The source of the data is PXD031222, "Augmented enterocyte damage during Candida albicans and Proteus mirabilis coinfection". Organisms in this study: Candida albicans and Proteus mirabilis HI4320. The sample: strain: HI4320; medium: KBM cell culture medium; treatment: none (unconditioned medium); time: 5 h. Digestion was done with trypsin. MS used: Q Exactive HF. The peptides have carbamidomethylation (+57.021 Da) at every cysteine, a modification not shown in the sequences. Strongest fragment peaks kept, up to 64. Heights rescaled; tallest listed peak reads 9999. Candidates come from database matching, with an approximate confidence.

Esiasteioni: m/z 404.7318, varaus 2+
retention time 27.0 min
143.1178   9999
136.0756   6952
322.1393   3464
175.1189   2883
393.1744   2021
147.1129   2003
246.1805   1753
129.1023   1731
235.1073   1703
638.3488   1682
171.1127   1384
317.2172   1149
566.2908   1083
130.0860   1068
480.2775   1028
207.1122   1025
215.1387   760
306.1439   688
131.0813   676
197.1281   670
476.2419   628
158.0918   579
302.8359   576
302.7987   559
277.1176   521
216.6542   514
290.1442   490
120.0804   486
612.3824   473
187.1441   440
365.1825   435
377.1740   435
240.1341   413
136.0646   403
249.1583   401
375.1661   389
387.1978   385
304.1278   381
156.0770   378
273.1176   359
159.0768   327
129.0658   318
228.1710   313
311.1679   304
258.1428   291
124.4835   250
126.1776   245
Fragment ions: 147.1129 (y1 +K), 246.1805 (y2 +V), 317.2172 (y3 +A), 480.2775 (y4 +Y), 638.3488 (y6 +SA), 171.1127 (b2 +GL), 258.1428 (b3 +S), 129.1023 (y1-H2O), 130.0860 (y1-NH3), 228.1710 (y2-H2O), 240.1341 (b3-H2O), 311.1679 (b4-H2O), 143.1178 (a2), 131.0813 (internal SA-CO), 159.0768 (internal SA), 207.1122 (internal AY-CO), 235.1073 (internal AY), 304.1278 (internal SAY-H2O), 306.1439 (internal AYA), 322.1393 (internal SAY), 393.1744 (internal SAYA), 136.0756 (imm(Y))
First choice: GLSAYAVK (prob. 99%)
PTMs: none
Mass error: -0.0 ppm
Matched intensity: 73%
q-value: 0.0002
Protein match: Cold-shock protein (PMI2984, B4EZZ5)
Organism: Proteus mirabilis
Observed mass: 807.449 Da